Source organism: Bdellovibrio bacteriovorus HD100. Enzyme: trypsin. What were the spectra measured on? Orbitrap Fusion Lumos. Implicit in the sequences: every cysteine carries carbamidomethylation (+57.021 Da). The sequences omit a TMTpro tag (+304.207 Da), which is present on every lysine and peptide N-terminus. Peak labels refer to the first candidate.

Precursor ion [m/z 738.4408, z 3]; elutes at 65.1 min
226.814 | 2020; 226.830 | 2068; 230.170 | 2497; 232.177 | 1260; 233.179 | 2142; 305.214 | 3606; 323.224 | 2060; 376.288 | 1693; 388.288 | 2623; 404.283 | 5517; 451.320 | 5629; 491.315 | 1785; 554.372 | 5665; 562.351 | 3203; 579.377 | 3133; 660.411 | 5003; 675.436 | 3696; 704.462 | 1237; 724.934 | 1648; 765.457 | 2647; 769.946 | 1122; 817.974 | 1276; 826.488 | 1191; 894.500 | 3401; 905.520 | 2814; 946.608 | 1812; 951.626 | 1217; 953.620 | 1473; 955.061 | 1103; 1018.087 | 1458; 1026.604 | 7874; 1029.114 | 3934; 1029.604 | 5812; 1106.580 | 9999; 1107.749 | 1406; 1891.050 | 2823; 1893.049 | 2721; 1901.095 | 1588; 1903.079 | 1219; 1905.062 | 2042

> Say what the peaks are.
451.320 y1 +K; 579.377 y2 +Q; 765.457 y3 +W; 894.500 y4 +E; 1106.580 y6 +PD; 769.946 y7(2+) +K; 826.488 y8(2+) +I; 905.520 y10(2+) +SA; 404.283 b1 +V; 491.315 b2 +S; 562.351 b3 +A; 675.436 b4 +I; 554.372 b5(2+) +K; 660.411 b7(2+) +PD; 724.934 b8(2+) +E; 817.974 b9(2+) +W; 376.288 a1; 704.462 int(SAIK); 305.214 intact tag

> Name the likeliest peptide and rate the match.
VSAIKPDEWQK, almost certain

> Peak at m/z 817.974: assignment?
m/z 817.974 is due to b9(2+), that is, the first 9 residues (VSAIKPDEW), charge 2+.

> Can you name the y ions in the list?
y1, y2, y3, y4, y6, y7, y8 and y10.